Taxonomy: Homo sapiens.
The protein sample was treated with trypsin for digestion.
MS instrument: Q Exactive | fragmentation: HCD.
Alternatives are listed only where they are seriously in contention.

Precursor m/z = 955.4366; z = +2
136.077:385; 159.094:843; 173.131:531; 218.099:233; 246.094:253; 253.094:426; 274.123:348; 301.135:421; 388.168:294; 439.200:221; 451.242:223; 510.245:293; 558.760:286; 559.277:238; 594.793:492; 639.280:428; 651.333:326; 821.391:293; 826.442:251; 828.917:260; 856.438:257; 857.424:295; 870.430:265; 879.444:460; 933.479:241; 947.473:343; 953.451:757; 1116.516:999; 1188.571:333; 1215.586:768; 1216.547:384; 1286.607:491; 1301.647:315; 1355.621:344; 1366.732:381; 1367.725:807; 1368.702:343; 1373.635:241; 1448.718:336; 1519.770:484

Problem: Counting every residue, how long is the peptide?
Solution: The peptide has 17 residues.

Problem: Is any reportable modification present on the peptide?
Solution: None to report.

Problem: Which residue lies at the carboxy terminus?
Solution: Serine, symbol S.

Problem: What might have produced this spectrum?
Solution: DHSVAESLNYVASWNMS
Conf.: 0.99

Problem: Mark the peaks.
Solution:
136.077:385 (imm Y); 159.094:843 (imm W); 173.131:531 (none); 218.099:233 (internal NM-CO); 246.094:253 (internal NM); 253.094:426 (b2); 274.123:348 (internal SW); 301.135:421 (internal WN); 388.168:294 (internal SWN); 439.200:221 (b4); 451.242:223 (none); 510.245:293 (b5); 558.760:286 (b10++); 559.277:238 (none); 594.793:492 (none); 639.280:428 (b6); 651.333:326 (none); 821.391:293 (b8-H2O); 826.442:251 (none); 828.917:260 (none); 856.438:257 (none); 857.424:295 (none); 870.430:265 (none); 879.444:460 (none); 933.479:241 (none); 947.473:343 (none); 953.451:757 (b9); 1116.516:999 (b10); 1188.571:333 (none); 1215.586:768 (b11); 1216.547:384 (none); 1286.607:491 (b12); 1301.647:315 (none); 1355.621:344 (b13-H2O); 1366.732:381 (none); 1367.725:807 (none); 1368.702:343 (none); 1373.635:241 (b13); 1448.718:336 (none); 1519.770:484 (none)

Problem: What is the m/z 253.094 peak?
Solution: m/z 253.094 represents b2, namely the first 2 residues (DH), charge 1+.

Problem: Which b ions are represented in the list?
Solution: b2, b4, b5, b6, b9, b10, b11, b12 and b13.